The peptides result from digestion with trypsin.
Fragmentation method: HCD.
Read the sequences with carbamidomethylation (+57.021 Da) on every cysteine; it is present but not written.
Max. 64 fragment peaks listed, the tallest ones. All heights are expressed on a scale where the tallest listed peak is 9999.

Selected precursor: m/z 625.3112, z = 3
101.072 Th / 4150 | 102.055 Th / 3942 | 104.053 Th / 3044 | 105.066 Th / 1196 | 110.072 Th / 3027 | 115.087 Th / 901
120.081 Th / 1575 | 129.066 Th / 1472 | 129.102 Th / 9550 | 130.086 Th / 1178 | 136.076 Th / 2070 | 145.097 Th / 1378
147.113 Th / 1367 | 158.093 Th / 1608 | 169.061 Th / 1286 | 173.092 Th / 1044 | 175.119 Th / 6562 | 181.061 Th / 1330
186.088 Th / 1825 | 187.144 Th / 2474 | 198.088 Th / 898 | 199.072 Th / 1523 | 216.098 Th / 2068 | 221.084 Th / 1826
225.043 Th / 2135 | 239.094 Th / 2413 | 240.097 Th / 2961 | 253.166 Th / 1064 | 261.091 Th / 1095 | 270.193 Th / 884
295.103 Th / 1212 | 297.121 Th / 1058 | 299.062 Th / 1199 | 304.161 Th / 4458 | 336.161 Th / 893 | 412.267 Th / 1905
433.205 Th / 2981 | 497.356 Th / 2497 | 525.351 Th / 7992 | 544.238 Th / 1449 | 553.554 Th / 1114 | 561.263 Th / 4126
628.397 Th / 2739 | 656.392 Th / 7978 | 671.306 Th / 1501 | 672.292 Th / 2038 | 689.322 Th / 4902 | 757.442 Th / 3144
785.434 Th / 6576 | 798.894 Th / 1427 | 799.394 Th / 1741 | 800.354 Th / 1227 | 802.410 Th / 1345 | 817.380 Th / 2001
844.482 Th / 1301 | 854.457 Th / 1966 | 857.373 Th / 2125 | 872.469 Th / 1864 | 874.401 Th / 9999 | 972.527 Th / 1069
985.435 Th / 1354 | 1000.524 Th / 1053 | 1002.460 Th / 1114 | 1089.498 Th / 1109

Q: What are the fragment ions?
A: 101.07 immonium Q, 102.06 immonium E, 104.05 immonium M, 158.09 y1-NH3, 175.12 y1, 186.09 internal-QG, 198.09 internal-SQ-H2O, 216.10 internal-SQ, 253.17 b2-NH3, 261.09 internal-ME, 270.19 b2, 304.16 y2, 336.16 y5-H2O++, 412.27 b4, 433.21 y3, 497.36 a5, 525.35 b5, 544.24 y4-NH3, 561.26 y4, 628.40 a6, 656.39 b6, 671.31 y5-H2O, 672.29 y5-NH3, 689.32 y5, 757.44 a7, 785.43 b7, 800.35 y6-NH3, 817.38 y6, 854.46 b8-H2O, 857.37 y7-NH3, 872.47 b8, 874.40 y7, 972.53 a9, 985.44 y8-NH3, 1000.52 b9, 1002.46 y8, 1089.50 y9

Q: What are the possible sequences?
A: LRAALMESQGQQQEER - firm, 99%

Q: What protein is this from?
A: Nuclear mitotic apparatus protein 1 (NUMA1, Q14980), residues 984 to 999.

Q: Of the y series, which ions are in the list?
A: y1, y2, y3, y4, y5, y6, y7, y8 and y9.

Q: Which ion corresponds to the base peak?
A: The signal at m/z 874.401 corresponds to y7, namely the last 7 residues (GQQQEER), charge 1+.